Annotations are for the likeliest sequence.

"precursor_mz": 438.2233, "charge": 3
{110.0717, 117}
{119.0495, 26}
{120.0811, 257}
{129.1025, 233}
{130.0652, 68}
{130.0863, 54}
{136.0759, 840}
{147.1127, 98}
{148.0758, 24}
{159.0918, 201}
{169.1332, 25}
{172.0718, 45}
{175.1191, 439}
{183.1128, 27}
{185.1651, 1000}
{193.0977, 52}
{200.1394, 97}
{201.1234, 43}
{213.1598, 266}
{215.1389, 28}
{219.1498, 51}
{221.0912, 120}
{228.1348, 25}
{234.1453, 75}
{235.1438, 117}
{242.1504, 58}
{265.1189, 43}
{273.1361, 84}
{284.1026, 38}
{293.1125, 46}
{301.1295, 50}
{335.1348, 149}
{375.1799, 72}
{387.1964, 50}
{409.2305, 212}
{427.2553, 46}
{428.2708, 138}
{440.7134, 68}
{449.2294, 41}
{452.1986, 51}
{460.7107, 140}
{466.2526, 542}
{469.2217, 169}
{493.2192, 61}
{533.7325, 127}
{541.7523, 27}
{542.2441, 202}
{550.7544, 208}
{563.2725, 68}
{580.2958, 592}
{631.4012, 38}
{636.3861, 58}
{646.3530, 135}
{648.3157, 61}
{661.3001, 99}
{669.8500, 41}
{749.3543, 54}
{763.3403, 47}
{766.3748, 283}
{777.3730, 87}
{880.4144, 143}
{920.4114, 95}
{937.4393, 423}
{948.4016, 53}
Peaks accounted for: 175.1191 y1; 409.2305 y3; 466.2526 y4; 580.2958 y5; 766.3748 y6; 880.4144 y7; 440.7134 y7^2; 937.4393 y8; 469.2217 y8^2; 550.7544 y9^2; 213.1598 b2; 449.2294 y4-NH3; 563.2725 y5-NH3; 749.3543 y6-NH3; 375.1799 y6-NH3^2; 920.4114 y8-NH3; 460.7107 y8-NH3^2; 542.2441 y9-NH3^2; 185.1651 a2; 172.0718 int(GN); 193.0977 int(YG-CO); 221.0912 int(YG); 273.1361 int(NW-CO); 301.1295 int(NW); 335.1348 int(YGN); 110.0717 immonium H; 136.0759 immonium Y; 159.0918 immonium W
Proposed sequence: IVYGNWNGPHR
Match confidence: 99%
Also possible: none close
Molecular formula: C60H85N19O15 | Theoretical neutral mass: 1311.6473 Da | Share of listed intensity explained: 72% | Cleavages seen: 8 of 10 | Taxon: Homo sapiens | Observed mass: 1311.648 Da | Order not fixed by the main ion series: I1-V2, P9-H10

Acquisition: The sample derives from Homo sapiens. The peptide ions were fragmented by HCD.